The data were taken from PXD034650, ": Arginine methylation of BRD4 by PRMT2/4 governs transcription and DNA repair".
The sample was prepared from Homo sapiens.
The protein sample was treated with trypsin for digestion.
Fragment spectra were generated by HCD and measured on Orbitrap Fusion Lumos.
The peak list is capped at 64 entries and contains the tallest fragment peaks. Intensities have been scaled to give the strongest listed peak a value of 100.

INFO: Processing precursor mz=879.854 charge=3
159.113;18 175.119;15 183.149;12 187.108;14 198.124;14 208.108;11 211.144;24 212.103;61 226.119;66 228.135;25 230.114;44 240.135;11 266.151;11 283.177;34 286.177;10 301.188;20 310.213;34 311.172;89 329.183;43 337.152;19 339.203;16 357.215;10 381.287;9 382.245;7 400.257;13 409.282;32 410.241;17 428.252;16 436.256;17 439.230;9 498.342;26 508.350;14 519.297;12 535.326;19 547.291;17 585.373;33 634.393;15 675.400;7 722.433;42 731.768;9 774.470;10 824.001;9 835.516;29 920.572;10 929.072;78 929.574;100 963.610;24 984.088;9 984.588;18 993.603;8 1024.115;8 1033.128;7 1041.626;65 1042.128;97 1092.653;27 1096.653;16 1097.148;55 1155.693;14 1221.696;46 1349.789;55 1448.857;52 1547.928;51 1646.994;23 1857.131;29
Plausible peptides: {"AASVVQPQPLVVVKEEKIHSPIIR": "99%"}
Elemental formula: C120H205N33O33 | Theoretical neutral mass: 2636.5378 Da | Explained intensity: 89% | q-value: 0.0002 | Protein match: Bromodomain-containing protein 4 (BRD4, O60885) | Location: 1098-1121 | Taxon: Homo sapiens | Residues whose order the peaks leave open: A1-S3, P7-Q8, P9-L10, P21-I23
Assigned peaks: {"y1 +R": 175.12, "y4 +PII": 498.34, "y5 +S": 585.37, "y6 +H": 722.43, "y7 +I": 835.52, "y8 +K": 963.61, "y9 +E": 1092.65, "y10 +E": 1221.70, "y11 +K": 1349.79, "y11++": 675.40, "y12 +V": 1448.86, "y13 +V": 1547.93, "y13++": 774.47, "y14 +V": 1646.99, "y14++": 824.00, "y16 +PL": 1857.13, "y16++": 929.07, "y18++ +PQ": 1041.63, "b3 +AAS": 230.11, "b4 +V": 329.18, "b5 +V": 428.25, "y17-H2O++": 984.09, "y17-NH3++": 984.59, "y19-H2O++": 1096.65, "y19-NH3++": 1097.15, "b3-H2O": 212.10, "b4-H2O": 311.17, "b5-H2O": 410.24, "a4": 301.19, "a5": 400.26, "int SV-CO": 159.11, "int PL-CO": 183.15, "int SV": 187.11, "int QP-CO": 198.12, "int PL": 211.14, "int QP": 226.12, "int VQ": 228.14, "int SVV": 286.18, "int PLV": 310.21, "int QPL": 339.20, "int VKE": 357.22, "int PLVV": 409.28, "int PQPL": 436.26, "int PLVVV": 508.35, "int PQPLV": 535.33, "int PQPLVV": 634.39, "y16++ isotope": 929.57, "y18++ isotope": 1042.13}